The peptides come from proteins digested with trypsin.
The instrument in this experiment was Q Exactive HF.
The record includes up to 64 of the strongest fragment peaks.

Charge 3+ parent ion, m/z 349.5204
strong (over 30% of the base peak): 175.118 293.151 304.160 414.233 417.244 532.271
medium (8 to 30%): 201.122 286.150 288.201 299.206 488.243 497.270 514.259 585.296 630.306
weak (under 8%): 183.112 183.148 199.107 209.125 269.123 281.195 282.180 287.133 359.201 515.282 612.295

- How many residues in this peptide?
  It contains 9 residues.

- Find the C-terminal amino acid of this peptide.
  Residue: arginine (R).

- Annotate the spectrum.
  y1 at 175.118 | y2 at 304.160 | y3 at 417.244 | y3++ at 209.125 | y4 at 532.271 | b3 at 299.206 | b4 at 414.233 | b5 at 515.282 | b6 at 630.306 | y2-H2O at 286.150 | y2-NH3 at 287.133 | y4-H2O at 514.259 | b2-NH3 at 183.112 | b3-H2O at 281.195 | b3-NH3 at 282.180 | b4-NH3++ at 199.107 | b5-H2O at 497.270 | b6-H2O at 612.295

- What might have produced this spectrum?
  KAVDTDLER (99%)

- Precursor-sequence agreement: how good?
  The m/z calculates to 349.5207, so the error is -1.0 ppm.

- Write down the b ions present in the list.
  b3, b4, b5 and b6.

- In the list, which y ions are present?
  y1, y2, y3 and y4.

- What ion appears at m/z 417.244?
  m/z 417.244 is identified as y3, representing the last 3 residues (LER), charge 1+.